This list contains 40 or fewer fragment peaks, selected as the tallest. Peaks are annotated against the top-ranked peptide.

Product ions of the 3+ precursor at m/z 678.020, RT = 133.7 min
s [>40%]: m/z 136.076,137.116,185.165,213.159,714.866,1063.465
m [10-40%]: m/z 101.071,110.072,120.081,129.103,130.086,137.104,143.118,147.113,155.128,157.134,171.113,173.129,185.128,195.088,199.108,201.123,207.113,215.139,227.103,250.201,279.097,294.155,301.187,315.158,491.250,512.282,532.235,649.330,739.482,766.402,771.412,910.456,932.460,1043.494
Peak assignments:
* 147.113 = y(1)
* 301.187 = y(3)
* 512.282 = y(5)
* 932.460 = y(9)
* 714.866 = y(14)++
* 771.412 = y(15)++
* 910.456 = y(17)++
* 213.159 = b(2)
* 491.250 = b(4)
* 129.103 = y(1)-H2O
* 130.086 = y(1)-NH3
* 1043.494 = y(10)-NH3
* 185.165 = a(2)
* 143.118 = internal-GI-CO
* 171.113 = internal-GI
* 199.108 = internal-PT
* 227.103 = internal-PE
* 279.097 = internal-YD
* 101.071 = immonium Q
* 110.072 = immonium H
* 136.076 = immonium Y
Top candidate: IVYDIPTGIQGPEHPNPGK
Match probability: 90%
Modified residues: none; Elemental formula: C92H142N24O28; Bond coverage: 7 of 18; Source protein: E3 ubiquitin-protein ligase DTX1 (DTX1, Q86Y01); Protein positions: 507-525; Species: Homo sapiens; Order not shown by the fragments: I1-V2, Y3-D4, P6-Q10, G11-H14, P15-N16, P17-G18

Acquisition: The sample was obtained from Homo sapiens. Experimental condition: material: formalin-fixed paraffin-embedded tumor tissue; clinical group: diffuse large B-cell lymphoma; mixed: patient tumor and super-SILAC cell line standard; extract: tryptic peptides, strong anion exchange fractionation. enzyme=trypsin. Tandem mass spectra were obtained by HCD.